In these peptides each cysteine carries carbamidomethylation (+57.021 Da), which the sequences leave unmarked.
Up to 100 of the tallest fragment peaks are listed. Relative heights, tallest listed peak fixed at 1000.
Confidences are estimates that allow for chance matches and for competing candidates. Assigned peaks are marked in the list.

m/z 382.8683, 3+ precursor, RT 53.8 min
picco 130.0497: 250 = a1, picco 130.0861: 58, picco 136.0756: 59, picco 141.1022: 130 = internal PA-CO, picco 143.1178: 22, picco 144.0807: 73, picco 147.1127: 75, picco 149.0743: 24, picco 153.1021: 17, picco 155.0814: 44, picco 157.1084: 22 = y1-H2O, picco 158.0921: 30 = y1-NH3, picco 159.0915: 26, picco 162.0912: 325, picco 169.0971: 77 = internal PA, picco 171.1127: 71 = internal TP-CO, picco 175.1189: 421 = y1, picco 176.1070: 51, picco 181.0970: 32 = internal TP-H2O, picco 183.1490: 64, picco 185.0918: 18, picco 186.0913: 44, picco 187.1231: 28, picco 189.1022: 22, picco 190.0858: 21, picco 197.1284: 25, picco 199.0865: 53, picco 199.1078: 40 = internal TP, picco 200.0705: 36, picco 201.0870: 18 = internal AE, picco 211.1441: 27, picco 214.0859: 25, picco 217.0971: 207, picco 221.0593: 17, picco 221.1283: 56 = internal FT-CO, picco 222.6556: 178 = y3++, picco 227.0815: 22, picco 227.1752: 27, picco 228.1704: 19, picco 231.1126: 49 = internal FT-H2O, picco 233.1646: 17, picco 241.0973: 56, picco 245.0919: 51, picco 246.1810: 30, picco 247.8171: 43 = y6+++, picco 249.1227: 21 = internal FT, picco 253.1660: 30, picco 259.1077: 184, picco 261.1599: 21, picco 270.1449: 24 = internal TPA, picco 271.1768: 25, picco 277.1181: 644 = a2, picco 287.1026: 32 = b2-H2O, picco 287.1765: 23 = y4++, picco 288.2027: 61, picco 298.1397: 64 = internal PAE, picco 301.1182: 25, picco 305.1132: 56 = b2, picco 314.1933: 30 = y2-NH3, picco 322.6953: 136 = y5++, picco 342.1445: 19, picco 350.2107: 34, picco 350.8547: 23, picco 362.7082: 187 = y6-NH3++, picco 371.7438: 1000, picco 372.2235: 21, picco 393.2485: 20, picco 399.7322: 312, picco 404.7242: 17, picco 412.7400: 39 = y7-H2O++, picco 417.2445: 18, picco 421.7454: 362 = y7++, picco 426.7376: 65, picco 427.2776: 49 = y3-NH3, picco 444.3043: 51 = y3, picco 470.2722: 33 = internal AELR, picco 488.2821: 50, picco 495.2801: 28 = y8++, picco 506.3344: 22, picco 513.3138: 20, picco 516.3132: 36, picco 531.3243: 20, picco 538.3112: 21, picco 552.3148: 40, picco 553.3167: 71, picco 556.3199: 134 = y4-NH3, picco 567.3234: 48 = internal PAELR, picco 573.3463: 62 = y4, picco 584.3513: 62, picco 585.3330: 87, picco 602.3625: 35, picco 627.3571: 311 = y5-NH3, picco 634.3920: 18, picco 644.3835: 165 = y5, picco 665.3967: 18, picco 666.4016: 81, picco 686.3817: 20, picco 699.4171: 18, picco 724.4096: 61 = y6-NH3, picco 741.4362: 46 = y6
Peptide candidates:
* [Acetyl]-DFTPAELRR - 99%
Modified residues: acetylation on the N-terminus | Formula: C50H79N15O16 | Calculated monoisotopic mass: 1145.5829 Da | Error: +0.1 ppm | Share of listed intensity explained: 50% | Bonds covered: 7 of 8 | From protein: Membrane-associated progesterone receptor component 1 (PGRMC1, O00264) | Residues: 72-80 | Taxon: Homo sapiens | Order not shown by the fragments: L7-R8

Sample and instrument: The sample comes from Homo sapiens. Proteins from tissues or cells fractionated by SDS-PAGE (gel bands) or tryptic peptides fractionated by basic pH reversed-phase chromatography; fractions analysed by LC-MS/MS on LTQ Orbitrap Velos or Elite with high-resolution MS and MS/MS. Digestion was done with trypsin. MS/MS fragmentation: HCD.